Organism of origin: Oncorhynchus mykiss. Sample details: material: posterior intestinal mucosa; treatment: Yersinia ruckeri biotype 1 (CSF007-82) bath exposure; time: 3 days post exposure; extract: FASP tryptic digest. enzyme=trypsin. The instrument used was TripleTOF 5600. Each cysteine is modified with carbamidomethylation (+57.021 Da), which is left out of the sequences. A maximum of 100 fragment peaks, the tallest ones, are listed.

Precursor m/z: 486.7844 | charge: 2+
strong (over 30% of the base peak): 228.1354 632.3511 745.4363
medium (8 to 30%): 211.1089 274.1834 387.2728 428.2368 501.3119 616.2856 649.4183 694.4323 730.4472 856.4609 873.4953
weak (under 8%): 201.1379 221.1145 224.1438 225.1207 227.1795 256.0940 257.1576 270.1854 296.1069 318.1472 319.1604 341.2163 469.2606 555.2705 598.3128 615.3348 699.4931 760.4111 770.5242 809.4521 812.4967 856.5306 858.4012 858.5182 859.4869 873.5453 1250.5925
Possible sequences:
* VQLMNLVR 0.99
Precursor mass error: -4.5 ppm
Intensity explained: 62%
Bonds covered: 6 of 7
Neutral mass: 971.554 Da
Marked peaks: 745.4363 = y6+, 632.3511 = y5+, 228.1354 = b2+, 856.4609 = y7-NH3+, 501.3119 = y4+, 387.2728 = y3+, 274.1834 = y2+, 211.1089 = b2-NH3+, 873.4953 = y7+, 341.2163 = b3+, 257.1576 = y2-NH3+